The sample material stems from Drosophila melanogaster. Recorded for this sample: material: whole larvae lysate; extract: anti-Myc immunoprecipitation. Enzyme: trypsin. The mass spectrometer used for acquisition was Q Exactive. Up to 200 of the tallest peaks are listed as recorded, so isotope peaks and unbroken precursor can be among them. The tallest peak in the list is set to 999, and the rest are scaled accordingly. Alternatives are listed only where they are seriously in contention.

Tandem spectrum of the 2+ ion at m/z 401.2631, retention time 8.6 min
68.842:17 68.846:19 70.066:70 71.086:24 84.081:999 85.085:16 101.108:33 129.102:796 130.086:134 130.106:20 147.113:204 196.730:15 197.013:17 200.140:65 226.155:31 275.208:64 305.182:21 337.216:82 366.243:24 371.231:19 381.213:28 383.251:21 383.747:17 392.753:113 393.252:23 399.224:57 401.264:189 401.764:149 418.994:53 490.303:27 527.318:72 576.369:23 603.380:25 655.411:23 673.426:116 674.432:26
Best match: KPSTLKK (highly likely)
Molecular formula: C36H68N10O10 | Calculated mass: 800.5120 Da | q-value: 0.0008 | From protein: Large ribosomal subunit protein uL4 (RpL4, P09180) | Stretches of unproven order: S3-L5
Annotated peaks: 147.113 is y1 +K; 275.208 is y2 +K; 576.369 is y5 +STL; 673.426 is y6 +P; 337.216 is y6(2+); 226.155 is b2 +KP; 527.318 is b5 +STL; 655.411 is b6 +K; 129.102 is y1-18; 130.086 is y1-17; 101.108 is a1; 392.753 is parent-17(2+); 401.264 is parent(2+); 399.224 is int PSTL; 70.066 is immonium P; 84.081 is immonium K-17; 85.085 is immonium K-17 13C; 130.106 is y1-18 13C; 393.252 is parent-17(2+) 13C; 401.764 is parent(2+) 13C; 674.432 is y6 13C